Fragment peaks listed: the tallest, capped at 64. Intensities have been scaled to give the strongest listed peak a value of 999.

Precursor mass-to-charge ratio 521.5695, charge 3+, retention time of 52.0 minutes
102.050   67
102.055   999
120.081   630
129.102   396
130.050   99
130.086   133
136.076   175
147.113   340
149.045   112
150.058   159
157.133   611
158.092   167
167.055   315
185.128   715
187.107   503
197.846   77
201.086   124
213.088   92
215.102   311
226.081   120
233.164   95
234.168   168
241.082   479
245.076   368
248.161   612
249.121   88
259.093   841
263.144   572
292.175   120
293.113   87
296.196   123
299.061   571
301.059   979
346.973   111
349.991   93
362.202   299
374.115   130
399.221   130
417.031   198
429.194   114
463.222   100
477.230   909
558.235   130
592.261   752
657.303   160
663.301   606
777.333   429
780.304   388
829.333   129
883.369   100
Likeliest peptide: LAVDEEENADN[Deamidated]NTK
Est. probability: 0.75
Runners-up: LAVDEEENADNN[Deamidated]TK, 0.15
Organism: Homo sapiens
Measured neutral mass: 1561.687 Da
Peak assignments (top candidate): immonium E 102.055 | y1-H2O 129.102 | y1-NH3 130.086 | y1 147.113 | a2 157.133 | b2 185.128 | y2 248.161 | y3 362.202 | b4 399.221 | y4 477.230 | y5 592.261 | b6 657.303 | y6 663.301 | y7 777.333 | b8-NH3 883.369

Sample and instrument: The biological material was derived from Homo sapiens. Proteins were subjected to digestion with trypsin. Fragmentation by HCD.